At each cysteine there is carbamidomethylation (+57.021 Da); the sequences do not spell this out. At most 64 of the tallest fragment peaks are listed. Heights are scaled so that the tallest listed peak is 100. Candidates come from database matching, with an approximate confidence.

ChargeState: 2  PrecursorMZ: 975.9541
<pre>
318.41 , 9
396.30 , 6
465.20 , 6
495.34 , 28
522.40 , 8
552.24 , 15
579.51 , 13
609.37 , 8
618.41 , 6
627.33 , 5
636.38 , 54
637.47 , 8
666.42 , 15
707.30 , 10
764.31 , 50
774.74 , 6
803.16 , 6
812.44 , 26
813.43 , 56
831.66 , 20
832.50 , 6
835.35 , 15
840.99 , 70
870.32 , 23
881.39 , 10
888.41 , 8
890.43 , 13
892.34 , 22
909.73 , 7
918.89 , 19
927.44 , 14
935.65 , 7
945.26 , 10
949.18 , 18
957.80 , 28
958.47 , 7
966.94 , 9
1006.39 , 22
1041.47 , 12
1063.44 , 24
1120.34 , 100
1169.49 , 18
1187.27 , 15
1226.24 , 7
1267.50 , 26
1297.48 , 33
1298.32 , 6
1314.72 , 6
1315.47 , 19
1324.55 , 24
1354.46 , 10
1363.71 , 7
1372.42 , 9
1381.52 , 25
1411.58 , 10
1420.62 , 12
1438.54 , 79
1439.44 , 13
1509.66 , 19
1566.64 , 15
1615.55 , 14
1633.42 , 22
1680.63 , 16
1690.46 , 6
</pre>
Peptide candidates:
1. GGGVGGGAGGGFGGGGGAGAGGGFGGGK | firm, 99%
PTMs: none
Formula: C80H119N29O29
Monoisotopic mass: 1949.8728 Da
Error: +10.7 ppm
Explained intensity: 76%
Cleavages seen: 20 of 27
Precursor neutral mass: 1949.894 Da
Ions assigned:
ion	m/z
y16	1120.34
y20	1438.54
y24^2	840.99
b12-H2O	813.43
y8	636.38
y10	764.31
b20-H2O	1297.48
y17	1267.50
y23^2	812.44
y19	1381.52
y18	1324.55
y15	1063.44
b13-H2O	870.32
y14	1006.39
y12	892.34
y26^2	918.89
b20	1315.47
y21	1509.66
b18-H2O	1169.49
y24	1680.63
y11	835.35
b9-H2O	552.24
y22	1566.64
b24-H2O	1615.55
y25^2	890.43
y20 13C	1439.44
b16-H2O	1041.47
b22-H2O	1411.58
b21-H2O	1354.46
b14	945.26
y9	707.30
precursor-H2O^2	966.94
b21	1372.42
b13	888.41
y8 13C	637.47
y5	465.20
b20-H2O 13C	1298.32
a12	803.16
b10	627.33

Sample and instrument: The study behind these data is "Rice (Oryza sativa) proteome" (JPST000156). Biological source: Oryza sativa. The sample: material: undifferentiated cultured cells; extract: tryptic digest; fraction: IEF fraction 5. The peptides come from proteins digested with trypsin. Measurements were performed with LTQ Orbitrap as the instrument. The fragment scans are low resolution (about ±0.5 m/z).